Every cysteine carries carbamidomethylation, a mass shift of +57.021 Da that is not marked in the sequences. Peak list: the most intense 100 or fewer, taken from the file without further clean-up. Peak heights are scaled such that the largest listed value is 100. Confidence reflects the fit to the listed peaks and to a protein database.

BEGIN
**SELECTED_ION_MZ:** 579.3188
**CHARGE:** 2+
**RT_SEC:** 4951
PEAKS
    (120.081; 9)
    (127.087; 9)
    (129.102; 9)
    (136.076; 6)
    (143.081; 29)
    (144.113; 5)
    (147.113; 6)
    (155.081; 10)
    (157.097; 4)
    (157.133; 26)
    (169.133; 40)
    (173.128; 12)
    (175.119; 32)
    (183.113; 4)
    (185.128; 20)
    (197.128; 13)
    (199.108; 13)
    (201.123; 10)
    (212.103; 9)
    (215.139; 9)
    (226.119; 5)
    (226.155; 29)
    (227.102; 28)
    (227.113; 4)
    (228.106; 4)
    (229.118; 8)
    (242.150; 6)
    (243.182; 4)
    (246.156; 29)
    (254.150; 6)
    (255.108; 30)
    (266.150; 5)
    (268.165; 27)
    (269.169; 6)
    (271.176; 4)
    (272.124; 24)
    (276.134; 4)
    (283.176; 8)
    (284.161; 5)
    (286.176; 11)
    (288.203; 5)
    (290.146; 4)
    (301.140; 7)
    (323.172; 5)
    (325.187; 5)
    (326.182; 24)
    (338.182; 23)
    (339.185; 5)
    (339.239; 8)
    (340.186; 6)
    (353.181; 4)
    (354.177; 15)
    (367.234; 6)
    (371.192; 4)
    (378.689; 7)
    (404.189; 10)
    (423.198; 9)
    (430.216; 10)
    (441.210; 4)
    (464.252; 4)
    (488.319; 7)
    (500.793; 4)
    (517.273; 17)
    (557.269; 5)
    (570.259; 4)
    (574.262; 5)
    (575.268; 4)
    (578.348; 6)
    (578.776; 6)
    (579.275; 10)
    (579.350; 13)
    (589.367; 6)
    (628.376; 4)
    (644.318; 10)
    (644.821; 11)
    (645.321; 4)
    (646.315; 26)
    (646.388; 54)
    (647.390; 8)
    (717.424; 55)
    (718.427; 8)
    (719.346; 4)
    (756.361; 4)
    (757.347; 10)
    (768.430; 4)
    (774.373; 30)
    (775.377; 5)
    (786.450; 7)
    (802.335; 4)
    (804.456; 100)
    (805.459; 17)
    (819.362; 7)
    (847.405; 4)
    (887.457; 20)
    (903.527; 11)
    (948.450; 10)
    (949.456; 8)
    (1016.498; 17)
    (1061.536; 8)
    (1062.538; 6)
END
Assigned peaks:
175.12	y1+ +R
288.20	y2+ +L
488.32	y4+ +SI
589.37	y5+ +T
646.39	y6+ +G
717.42	y7+ +A
804.46	y8+ +S
903.53	y9+ +V
500.79	y10++ +P
255.11	b3+ +[Carbamyl]-GGP
354.18	b4+ +V
441.21	b5+ +S
757.35	b9+
271.18	y2-NH3+
628.38	y6-H2O+
786.45	y8-H2O+
423.20	b5-H2O+
227.11	a3+
326.18	a4+
254.15	internal-GPV
266.15	internal-PVS-H2O
284.16	internal-PVS
647.39	y6+ isotope
718.43	y7+ isotope
805.46	y8+ isotope
Peptide call: [Carbamyl]-GGPVSAGTSILR (confidence 85%)
Molecular formula: C48H84N16O17; Mass error: +2.6 ppm; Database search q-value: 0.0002; Protein: Keratin, type II cytoskeletal 79 (KRT79, Q5XKE5); Position in protein: 512-523; Protein's organism: Homo sapiens; Residues the ladder does not order: G1-G2

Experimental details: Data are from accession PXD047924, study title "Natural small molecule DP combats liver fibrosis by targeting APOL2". Organism: Homo sapiens. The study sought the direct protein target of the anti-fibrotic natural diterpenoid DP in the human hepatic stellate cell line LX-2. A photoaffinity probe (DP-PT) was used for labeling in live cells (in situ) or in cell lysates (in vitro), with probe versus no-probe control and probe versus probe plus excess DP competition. Conditions of this sample: strain: LX-2; material: hepatic stellate cells (live-cell labeling); comparison: 10 µM DP-PT probe versus no-probe control. Proteins were digested with trypsin. Instrument and fragmentation method: Q Exactive, HCD.